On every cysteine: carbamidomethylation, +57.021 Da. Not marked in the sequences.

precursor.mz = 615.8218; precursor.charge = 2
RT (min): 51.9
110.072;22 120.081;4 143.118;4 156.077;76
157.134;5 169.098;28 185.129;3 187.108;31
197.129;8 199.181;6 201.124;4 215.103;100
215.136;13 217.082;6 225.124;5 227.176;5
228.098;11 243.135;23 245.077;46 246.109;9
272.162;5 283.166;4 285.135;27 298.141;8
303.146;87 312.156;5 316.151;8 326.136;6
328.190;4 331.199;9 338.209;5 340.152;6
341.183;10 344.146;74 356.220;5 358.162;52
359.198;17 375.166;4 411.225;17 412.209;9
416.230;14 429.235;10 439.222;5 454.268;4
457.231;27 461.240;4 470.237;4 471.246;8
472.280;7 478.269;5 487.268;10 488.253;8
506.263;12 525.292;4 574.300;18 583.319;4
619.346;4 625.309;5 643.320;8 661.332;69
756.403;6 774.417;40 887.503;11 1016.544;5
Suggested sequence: VDELISSAIFH
Certainty: almost certain, 99%
Chemical formula: C56H87N13O18 | Share of listed intensity explained: 81% | Protein match: Interferon-induced protein with tetratricopeptide repeats 5 (IFIT5, Q13325) | Organism: Homo sapiens | Residues whose order the peaks leave open: V1-D2
Matched peaks: immonium H 110.072 | immonium F 120.081 | y(1) 156.077 | internal AI-CO 157.134 | internal AI 185.129 | a(2) 187.108 | internal LI-CO 199.181 | internal IS 201.124 | b(2) 215.103 | internal DE-CO 217.082 | internal EL-H2O 225.124 | internal LI 227.176 | internal SSA-H2O 228.098 | internal EL 243.135 | internal DE 245.077 | internal SSA 246.109 | internal SAI 272.162 | y(2)-H2O 285.135 | y(2) 303.146 | a(3) 316.151 | b(3)-H2O 326.136 | internal ELI-H2O 338.209 | internal DEL-H2O 340.152 | b(3) 344.146 | internal ELI 356.220 | internal DEL 358.162 | y(3) 416.230 | a(4) 429.235 | b(4)-H2O 439.222 | b(4) 457.231 | internal DELI 471.246 | y(4) 487.268 | y(5) 574.300 | y(6)-H2O 643.320 | y(6) 661.332 | y(7)-H2O 756.403 | y(7) 774.417 | y(8) 887.503 | y(9) 1016.544

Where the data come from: This one is from Homo sapiens. Fragmentation method: HCD.